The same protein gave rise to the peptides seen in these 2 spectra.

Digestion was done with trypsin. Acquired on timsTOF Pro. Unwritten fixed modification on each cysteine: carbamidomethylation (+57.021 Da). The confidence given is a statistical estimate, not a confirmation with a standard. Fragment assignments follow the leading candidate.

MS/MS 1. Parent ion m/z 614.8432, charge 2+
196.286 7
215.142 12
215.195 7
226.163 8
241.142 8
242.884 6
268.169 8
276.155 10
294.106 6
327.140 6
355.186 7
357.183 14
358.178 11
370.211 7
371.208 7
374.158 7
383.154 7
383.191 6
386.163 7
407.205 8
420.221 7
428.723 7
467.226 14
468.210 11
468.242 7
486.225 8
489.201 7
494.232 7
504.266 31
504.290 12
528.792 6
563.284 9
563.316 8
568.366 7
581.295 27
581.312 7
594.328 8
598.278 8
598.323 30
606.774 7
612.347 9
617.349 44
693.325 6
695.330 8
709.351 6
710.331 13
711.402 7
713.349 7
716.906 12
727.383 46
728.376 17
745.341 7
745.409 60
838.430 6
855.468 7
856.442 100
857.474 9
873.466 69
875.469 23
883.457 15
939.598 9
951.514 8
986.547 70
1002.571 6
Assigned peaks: a2 (215.14), y2 (276.16), IQQ internal (370.21), y7-17^2+ (428.72), y4 (504.27), b5-18 (594.33), y5 (617.35), y6-17 (728.38), y6 (745.41), y7-17 (856.44), y7 (873.47), y8 (986.55)
Best candidate: EIIQQIDLEK
Estimated probability: 0.99

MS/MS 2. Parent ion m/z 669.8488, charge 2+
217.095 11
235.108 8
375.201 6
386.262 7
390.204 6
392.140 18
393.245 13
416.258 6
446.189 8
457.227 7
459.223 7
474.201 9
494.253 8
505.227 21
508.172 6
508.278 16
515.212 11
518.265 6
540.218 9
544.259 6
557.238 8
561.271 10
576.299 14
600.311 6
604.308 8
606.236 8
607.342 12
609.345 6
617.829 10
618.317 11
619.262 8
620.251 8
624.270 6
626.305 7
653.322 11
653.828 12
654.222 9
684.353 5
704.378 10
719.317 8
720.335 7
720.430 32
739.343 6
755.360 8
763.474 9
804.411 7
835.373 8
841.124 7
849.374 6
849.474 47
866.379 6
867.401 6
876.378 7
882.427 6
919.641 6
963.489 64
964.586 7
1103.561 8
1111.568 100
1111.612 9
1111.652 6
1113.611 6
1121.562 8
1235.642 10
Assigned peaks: b3 (375.20), y3 (393.25), DELV internal (457.23), IFDE internal (505.23), y4 (508.28), y10-17^2+ (604.31), y5 (607.34), b5 (619.26), y6 (720.43), y7 (849.47), y9 (1111.57)
Best candidate: NIFDELVDFVK
Estimated probability: 0.99

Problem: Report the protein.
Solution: Apolipoprotein B (apobb.1, A0A8C9X489, Sander lucioperca).